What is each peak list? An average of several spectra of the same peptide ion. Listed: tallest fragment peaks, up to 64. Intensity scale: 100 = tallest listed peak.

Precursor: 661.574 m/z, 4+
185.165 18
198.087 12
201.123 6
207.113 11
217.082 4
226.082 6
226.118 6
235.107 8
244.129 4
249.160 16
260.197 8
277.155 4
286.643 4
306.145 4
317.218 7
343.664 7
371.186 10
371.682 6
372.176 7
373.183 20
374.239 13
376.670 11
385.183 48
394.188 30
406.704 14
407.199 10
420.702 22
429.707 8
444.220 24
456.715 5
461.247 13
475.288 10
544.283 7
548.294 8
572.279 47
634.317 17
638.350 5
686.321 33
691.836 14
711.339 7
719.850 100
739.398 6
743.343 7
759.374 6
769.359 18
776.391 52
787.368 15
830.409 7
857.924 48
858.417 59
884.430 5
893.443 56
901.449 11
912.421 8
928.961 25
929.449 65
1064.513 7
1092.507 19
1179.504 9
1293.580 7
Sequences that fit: {"RTDAQNTAAYIGNGDRAETYTGGLK": "near certain, 99%"}
PTMs: none
Monoisotopic mass: 2642.2685 Da
Intensity explained: 86%
Backbone bonds with an ion: 17 of 24
Source protein: Outer membrane porin C (ompC, P06996)
Location: 223-247
Organism: Escherichia coli
Matched peaks: 260.197 y2 | 317.218 y3 | 374.239 y4 | 475.288 y5 | 638.350 y6 | 739.398 y7 | 548.294 y10²⁺ | 634.317 y12²⁺ | 719.850 y14²⁺ | 776.391 y15²⁺ | 857.924 y16²⁺ | 893.443 y17²⁺ | 928.961 y18²⁺ | 373.183 b3 | 444.220 b4 | 572.279 b5 | 286.643 b5²⁺ | 686.321 b6 | 343.664 b6²⁺ | 787.368 b7 | 394.188 b7²⁺ | 429.707 b8²⁺ | 929.449 b9 | 1092.507 b10 | 711.339 y14-NH3²⁺ | 884.430 y17-H2O²⁺ | 769.359 b7-H2O | 385.183 b7-H2O²⁺ | 420.702 b8-H2O²⁺ | 912.421 b9-NH3 | 456.715 b9-NH3²⁺ | 544.283 a5 | 759.374 a7 | 901.449 a9 | 1064.513 a10 | 207.113 internal-AY-CO | 217.082 internal-TD | 226.118 internal-TAA-H2O | 235.107 internal-AY | 244.129 internal-TAA | 249.160 internal-YI-CO | 277.155 internal-YI | 306.145 internal-AAY | 407.199 internal-TAAY | 858.417 y16²⁺ isotope

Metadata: The sample under study is from Escherichia coli. Spectra were acquired by HCD fragmentation.